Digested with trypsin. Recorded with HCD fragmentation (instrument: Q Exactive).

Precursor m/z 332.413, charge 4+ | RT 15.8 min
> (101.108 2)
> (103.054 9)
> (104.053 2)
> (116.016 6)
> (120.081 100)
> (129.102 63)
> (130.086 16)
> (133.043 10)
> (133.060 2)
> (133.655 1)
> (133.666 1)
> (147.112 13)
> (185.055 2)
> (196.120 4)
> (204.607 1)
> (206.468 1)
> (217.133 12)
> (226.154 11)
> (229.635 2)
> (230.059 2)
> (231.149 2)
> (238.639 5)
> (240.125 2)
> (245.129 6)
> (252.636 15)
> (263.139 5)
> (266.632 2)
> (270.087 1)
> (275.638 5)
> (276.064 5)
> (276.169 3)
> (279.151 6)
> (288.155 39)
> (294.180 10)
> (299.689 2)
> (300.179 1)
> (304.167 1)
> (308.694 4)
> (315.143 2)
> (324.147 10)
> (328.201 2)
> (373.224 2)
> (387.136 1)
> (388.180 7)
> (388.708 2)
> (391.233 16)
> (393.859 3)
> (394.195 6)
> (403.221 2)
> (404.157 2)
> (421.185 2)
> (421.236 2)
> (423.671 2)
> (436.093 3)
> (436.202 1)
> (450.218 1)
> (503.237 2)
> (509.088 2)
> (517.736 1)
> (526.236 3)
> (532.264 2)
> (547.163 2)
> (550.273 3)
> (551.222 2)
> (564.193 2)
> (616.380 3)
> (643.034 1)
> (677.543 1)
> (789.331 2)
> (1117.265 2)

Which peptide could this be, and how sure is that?
FKC[Carbamidomethyl]DC[Carbamidomethyl]PKPFK
Conf.: 99%

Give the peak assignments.
* 147.112 = y1+
* 294.180 = y2+
* 391.233 = y3+
* 196.120 = y3++
* 616.380 = y5+
* 308.694 = y5++
* 388.708 = y6++
* 526.236 = y8++
* 393.859 = y9+++
* 276.169 = b2+
* 436.202 = b3+
* 551.222 = b4+
* 129.102 = y1-H2O+
* 130.086 = y1-NH3+
* 373.224 = y3-H2O+
* 300.179 = y5-NH3++
* 404.157 = int(KC[Carbamidomethyl]D)
* 436.093 = int(C[Carbamidomethyl]DC[Carbamidomethyl])
* 564.193 = int(KC[Carbamidomethyl]DC[Carbamidomethyl])
* 101.108 = K immonium
* 120.081 = F immonium
* 133.043 = C(cam) immonium